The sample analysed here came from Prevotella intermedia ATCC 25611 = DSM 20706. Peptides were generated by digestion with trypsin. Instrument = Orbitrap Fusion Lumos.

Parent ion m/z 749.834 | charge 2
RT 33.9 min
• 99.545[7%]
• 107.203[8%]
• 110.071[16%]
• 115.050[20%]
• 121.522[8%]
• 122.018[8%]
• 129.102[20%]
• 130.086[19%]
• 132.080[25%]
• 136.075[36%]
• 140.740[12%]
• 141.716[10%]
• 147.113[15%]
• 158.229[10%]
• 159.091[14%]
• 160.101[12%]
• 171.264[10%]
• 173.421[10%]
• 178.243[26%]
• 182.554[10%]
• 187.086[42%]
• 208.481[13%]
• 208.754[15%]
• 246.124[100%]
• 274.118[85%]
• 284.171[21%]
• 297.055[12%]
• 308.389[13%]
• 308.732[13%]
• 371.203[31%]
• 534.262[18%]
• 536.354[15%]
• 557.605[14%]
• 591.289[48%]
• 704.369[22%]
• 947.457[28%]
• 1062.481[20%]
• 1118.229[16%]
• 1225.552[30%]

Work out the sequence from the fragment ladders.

A precursor at m/z 749.834 with charge 2+ means a neutral mass of 1497.653 Da.

y series read C-terminus first; origin at water plus a proton (19.018):
y1 147.113: +128.095 = K
y2 284.171: +137.058 = H
y3 371.203: +87.032 = S
y4 534.262: +163.059 = Y
y5 591.289: +57.027 = G
y6 704.369: +113.080 = L/I
y8 947.457: +243.088 = perhaps D + Q, or E + N, or G + W (order unknown)
y9 1062.481: +115.024 = D
y10 1225.552: +163.071 = Y
Final y -> MH+: 273.11 = perhaps C(+57.02) + L/I, or S + W (order unknown)

Putting the steps together: <gap 273.11>YD<gap 243.088>LGYSHK. This is not a full sequence. Any L could be I.

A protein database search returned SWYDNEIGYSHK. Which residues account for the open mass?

273.11: SW, 273.111 by calculation
243.088: NE, 243.086 by calculation
Peptide mass: 1497.652 Da (calculated).

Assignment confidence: confident, 99%
Peak labels: {"imm. H": 110.071, "y1-H2O+": 129.102, "y1-NH3+": 130.086, "imm. Y": 136.075, "y1+": 147.113, "imm. W": 159.091, "a2+": 246.124, "b2+": 274.118, "y2+": 284.171, "y3+": 371.203, "y4+": 534.262, "y5+": 591.289, "y6+": 704.369, "y8+": 947.457, "y9+": 1062.481, "y10+": 1225.552}